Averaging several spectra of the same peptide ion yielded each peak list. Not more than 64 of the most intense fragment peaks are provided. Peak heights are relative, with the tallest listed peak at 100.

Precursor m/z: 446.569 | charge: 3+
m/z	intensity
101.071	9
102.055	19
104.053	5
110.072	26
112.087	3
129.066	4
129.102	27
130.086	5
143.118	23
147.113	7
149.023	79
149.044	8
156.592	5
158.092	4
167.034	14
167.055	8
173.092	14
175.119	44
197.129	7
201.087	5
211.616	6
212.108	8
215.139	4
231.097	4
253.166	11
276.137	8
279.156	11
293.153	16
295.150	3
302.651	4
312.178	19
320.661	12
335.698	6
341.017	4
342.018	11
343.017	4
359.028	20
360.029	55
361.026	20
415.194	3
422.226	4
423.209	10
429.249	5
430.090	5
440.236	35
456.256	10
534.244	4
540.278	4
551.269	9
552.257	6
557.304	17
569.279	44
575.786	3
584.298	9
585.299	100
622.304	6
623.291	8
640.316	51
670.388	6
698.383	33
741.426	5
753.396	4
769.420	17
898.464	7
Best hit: [Carbamidomethyl]-LREEIAEQHR (0.85); else LRE[Carbamidomethyl]EIAEQHR (0.15)
Too few site-determining ions to place the modification firmly.
Mods: carbamidomethylation on the N-terminus | Elemental formula: C55H92N20O19 | Monoisotopic mass: 1336.6848 Da | Share of listed intensity explained: 64% | From protein: Formate acetyltransferase 1 (pflB, P09373) | Organism: Escherichia coli | Residues whose order the peaks leave open: R2-E3
Marked peaks, taking the likeliest candidate:
ion	m/z
y(1)	175.119
y(2)	312.178
y(2)++	156.592
y(3)	440.236
y(4)	569.279
y(5)	640.316
y(5)++	320.661
y(6)	753.396
y(9)++	584.298
b(3)	456.256
b(4)	585.299
b(4)++	293.153
b(5)	698.383
b(6)	769.420
b(7)	898.464
y(1)-NH3	158.092
y(2)-NH3	295.150
y(3)-H2O	422.226
y(3)-NH3	423.209
y(3)-NH3++	212.108
y(4)-H2O	551.269
y(4)-NH3	552.257
y(4)-H2O++	276.137
y(5)-H2O	622.304
y(5)-NH3	623.291
y(9)-NH3++	575.786
a(1)	143.118
a(4)	557.304
a(5)	670.388
a(6)	741.426
int AE-CO	173.092
int AE	201.087
int REE	415.194
imm(Q)	101.071
imm(E)	102.055
imm(H)	110.072
imm(R-NH3)	112.087

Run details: This sample is of Escherichia coli origin. Fragmentation technique: HCD.